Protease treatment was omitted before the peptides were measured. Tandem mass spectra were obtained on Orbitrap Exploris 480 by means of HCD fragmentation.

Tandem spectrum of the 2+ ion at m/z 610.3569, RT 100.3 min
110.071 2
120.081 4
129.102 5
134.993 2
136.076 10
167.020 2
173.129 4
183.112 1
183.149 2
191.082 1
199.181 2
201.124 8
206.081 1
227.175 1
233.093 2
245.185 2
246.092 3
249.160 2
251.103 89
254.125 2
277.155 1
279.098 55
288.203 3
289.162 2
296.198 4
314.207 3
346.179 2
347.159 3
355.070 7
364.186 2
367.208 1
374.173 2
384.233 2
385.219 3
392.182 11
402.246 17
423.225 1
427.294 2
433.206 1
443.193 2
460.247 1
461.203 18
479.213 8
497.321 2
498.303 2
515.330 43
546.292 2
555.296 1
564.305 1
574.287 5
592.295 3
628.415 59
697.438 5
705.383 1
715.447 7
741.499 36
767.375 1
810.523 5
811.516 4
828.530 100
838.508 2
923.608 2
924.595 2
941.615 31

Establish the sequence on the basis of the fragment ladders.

Precursor at m/z 610.3569 and 2+, hence neutral mass 1218.699 Da.

Starting from water plus a proton (19.018), the y series reads from the C-terminus:
y2 288.203: +269.185 = perhaps L/I + R (order unknown)
y3 402.246: +114.043 = N
y4 515.330: +113.084 = L/I
y5 628.415: +113.085 = L/I
y6 741.499: +113.084 = L/I
y7 828.530: +87.031 = S
y8 941.615: +113.085 = L/I
Last y ion to whole peptide (MH+): 278.09 = perhaps D + Y, or F + M, or M + M(+15.99) (order unknown)

b series from the N-terminal end, starting value H+ (1.007):
b2 279.098: +278.091 = perhaps D + Y, or F + M, or M + M(+15.99) (order unknown)
b3 392.182: +113.084 = L/I
b4 479.213: +87.031 = S
b5 592.295: +113.082 = L/I
b6 705.383: +113.088 = L/I

So far the sequence reads <278.091>LSLLLN<269.185>, with masses in place of the unread parts. Any L could be I.

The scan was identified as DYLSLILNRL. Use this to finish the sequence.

Gap 278.091 -> DY (278.090)
Gap 269.185 -> RL (269.185)
Its calculated mass is 1218.697 Da, and the precursor gives 1218.699.

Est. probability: 0.99
Identified fragments:
136.076  imm(Y)
173.129  int LS-28
183.112  int LS-18
199.181  int LI-28
201.124  int LS
227.175  int LI
249.160  int YL-28
251.103  a_2
277.155  int YL
279.098  b_2
288.203  y_2
296.198  int LSL-18
314.207  int LSL
364.186  a_3
374.173  b_3-18
384.233  y_3-18
385.219  y_3-17
392.182  b_3
402.246  y_3
427.294  int LSLI
461.203  b_4-18
479.213  b_4
497.321  y_4-18
498.303  y_4-17
515.330  y_4
564.305  a_5
574.287  b_5-18
592.295  b_5
628.415  y_5
705.383  b_6
741.499  y_6
810.523  y_7-18
828.530  y_7
923.608  y_8-18
924.595  y_8-17
941.615  y_8